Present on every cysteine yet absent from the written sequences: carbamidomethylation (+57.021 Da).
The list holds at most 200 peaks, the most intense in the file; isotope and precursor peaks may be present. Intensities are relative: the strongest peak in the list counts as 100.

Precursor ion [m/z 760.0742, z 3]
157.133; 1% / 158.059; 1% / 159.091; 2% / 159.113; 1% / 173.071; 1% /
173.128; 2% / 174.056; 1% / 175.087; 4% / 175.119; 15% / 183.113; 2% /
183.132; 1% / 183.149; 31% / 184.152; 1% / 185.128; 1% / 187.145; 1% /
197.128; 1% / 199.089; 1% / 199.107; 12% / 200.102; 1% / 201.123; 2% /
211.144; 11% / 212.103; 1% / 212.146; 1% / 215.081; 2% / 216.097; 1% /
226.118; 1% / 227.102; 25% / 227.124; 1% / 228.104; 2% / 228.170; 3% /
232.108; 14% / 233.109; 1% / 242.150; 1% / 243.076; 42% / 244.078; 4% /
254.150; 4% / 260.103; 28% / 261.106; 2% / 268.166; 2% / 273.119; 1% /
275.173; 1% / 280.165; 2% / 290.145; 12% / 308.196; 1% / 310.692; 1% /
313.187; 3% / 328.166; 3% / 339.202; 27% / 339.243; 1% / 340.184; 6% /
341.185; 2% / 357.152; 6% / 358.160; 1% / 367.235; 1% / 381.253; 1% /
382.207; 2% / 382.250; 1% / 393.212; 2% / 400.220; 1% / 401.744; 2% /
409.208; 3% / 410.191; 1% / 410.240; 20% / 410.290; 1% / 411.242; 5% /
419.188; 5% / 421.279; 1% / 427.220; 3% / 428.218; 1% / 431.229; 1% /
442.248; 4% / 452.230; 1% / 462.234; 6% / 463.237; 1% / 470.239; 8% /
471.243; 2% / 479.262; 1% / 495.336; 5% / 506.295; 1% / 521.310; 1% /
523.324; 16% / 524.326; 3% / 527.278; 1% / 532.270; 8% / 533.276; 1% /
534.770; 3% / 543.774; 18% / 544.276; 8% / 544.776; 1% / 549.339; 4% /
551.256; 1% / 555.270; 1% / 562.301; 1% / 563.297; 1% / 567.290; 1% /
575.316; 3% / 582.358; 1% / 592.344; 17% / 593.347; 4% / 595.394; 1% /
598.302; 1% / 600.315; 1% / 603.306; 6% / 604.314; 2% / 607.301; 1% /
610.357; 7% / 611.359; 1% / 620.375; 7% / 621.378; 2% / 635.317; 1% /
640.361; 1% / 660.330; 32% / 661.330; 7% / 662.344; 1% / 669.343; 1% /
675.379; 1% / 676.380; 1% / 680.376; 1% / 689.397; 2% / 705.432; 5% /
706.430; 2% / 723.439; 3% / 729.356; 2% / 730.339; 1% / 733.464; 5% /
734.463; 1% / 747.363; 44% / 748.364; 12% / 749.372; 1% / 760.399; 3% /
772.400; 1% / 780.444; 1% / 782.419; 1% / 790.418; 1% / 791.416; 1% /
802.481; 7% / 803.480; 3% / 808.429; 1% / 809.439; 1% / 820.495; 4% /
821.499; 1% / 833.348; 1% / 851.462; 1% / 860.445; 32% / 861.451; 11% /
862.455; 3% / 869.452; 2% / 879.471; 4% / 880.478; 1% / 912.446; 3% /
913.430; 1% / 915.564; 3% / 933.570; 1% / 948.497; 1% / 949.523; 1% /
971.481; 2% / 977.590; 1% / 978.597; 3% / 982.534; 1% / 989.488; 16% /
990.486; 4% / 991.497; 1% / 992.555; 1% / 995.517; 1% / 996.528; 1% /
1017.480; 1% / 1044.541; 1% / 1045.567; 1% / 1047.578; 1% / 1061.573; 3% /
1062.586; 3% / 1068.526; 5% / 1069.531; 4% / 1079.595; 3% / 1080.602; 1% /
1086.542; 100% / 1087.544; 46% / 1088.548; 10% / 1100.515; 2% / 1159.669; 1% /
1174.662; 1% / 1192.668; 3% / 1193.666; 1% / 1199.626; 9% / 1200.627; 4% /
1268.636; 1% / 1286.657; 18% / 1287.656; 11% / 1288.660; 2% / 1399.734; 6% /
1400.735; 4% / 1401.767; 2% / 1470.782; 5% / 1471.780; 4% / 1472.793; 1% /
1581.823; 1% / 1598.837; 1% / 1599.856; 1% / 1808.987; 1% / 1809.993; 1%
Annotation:
m/z 175.119: y1
m/z 290.145: y2
m/z 419.188: y3
m/z 532.270: y4
m/z 603.306: y5
m/z 660.330: y6
m/z 747.363: y7
m/z 860.445: y8
m/z 989.488: y9
m/z 1086.542: y10
m/z 543.774: y10++
m/z 1199.626: y11
m/z 600.315: y11++
m/z 1286.657: y12
m/z 1399.734: y13
m/z 1470.782: y14
m/z 1598.837: y15
m/z 1808.987: y17
m/z 260.103: b2
m/z 357.152: b3
m/z 470.239: b4
m/z 567.290: b5
m/z 680.376: b6
m/z 808.429: b7
m/z 879.471: b8
m/z 992.555: b9
m/z 1079.595: b10
m/z 1192.668: b11
m/z 273.119: y2-NH3
m/z 729.356: y7-H2O
m/z 730.339: y7-NH3
m/z 971.481: y9-H2O
m/z 1068.526: y10-H2O
m/z 534.770: y10-H2O++
m/z 1268.636: y12-H2O
m/z 635.317: y12-NH3++
m/z 1581.823: y15-NH3
m/z 452.230: b4-H2O
m/z 790.418: b7-H2O
m/z 1061.573: b10-H2O
m/z 1174.662: b11-H2O
m/z 232.108: a2
m/z 780.444: a7
m/z 157.133: internal-AL-CO
m/z 173.128: internal-LS-CO
m/z 183.113: internal-LS-H2O
m/z 183.149: internal-PI-CO
m/z 185.128: internal-AL
m/z 199.107: internal-PE-CO
m/z 200.102: internal-QA
m/z 201.123: internal-LS
m/z 211.144: internal-PI
m/z 216.097: internal-SGA
m/z 227.102: internal-PE
m/z 242.150: internal-LQ
m/z 308.196: internal-PIP
m/z 313.187: internal-LQA
m/z 339.202: internal-PLQ
m/z 340.184: internal-LPE
m/z 358.160: internal-LED
m/z 400.220: internal-QALS
m/z 410.240: internal-PLQA
m/z 421.279: internal-PIPL
m/z 427.220: internal-SLPE
m/z 523.324: internal-PLQAL
m/z 549.339: internal-PIPLQ
m/z 610.357: internal-PLQALS
m/z 620.375: internal-PIPLQA
m/z 159.091: Imm-W
m/z 184.152: internal-PI-CO isotope
m/z 212.146: internal-PI isotope
m/z 228.104: internal-PE isotope
m/z 233.109: a2 isotope
m/z 261.106: b2 isotope
m/z 341.185: internal-LPE isotope
m/z 411.242: internal-PLQA isotope
m/z 471.243: b4 isotope
m/z 524.326: internal-PLQAL isotope
m/z 533.276: y4 isotope
m/z 544.276: y10++ isotope
m/z 544.776: y10++ 2nd isotope
m/z 604.314: y5 isotope
m/z 611.359: internal-PLQALS isotope
m/z 621.378: internal-PIPLQA isotope
m/z 661.330: y6 isotope
m/z 748.364: y7 isotope
m/z 749.372: y7 2nd isotope
m/z 791.416: b7-H2O isotope
m/z 809.439: b7 isotope
m/z 861.451: y8 isotope
m/z 862.455: y8 2nd isotope
m/z 880.478: b8 isotope
m/z 990.486: y9 isotope
m/z 991.497: y9 2nd isotope
m/z 1062.586: b10-H2O isotope
m/z 1069.531: y10-H2O isotope
m/z 1080.602: b10 isotope
m/z 1087.544: y10 isotope
m/z 1088.548: y10 2nd isotope
m/z 1193.666: b11 isotope
m/z 1200.627: y11 isotope
m/z 1287.656: y12 isotope
m/z 1288.660: y12 2nd isotope
m/z 1400.735: y13 isotope
m/z 1471.780: y14 isotope
m/z 1472.793: y14 2nd isotope
m/z 1809.993: y17 isotope
Candidate sequences:
* GW(ox)PIPLQALSLPELSGALEDR - moderate, 75%
Precursor neutral mass: 2277.201 Da

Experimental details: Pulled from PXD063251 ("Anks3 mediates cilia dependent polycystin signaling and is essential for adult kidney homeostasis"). Material from Mus musculus was analysed. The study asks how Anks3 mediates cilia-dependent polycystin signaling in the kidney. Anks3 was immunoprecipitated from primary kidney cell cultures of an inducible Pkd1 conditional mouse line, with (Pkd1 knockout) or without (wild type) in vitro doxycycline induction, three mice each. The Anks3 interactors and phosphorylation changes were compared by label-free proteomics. Conditions of this sample: strain: Pkd1 flox/flox; Pax8rtTA; TetOCre; material: primary kidney cell culture; extract: anti-Anks3 immunoprecipitate, 75 kDa gel band. Enzymatic digestion was performed using trypsin. The instrument used was Q Exactive Plus.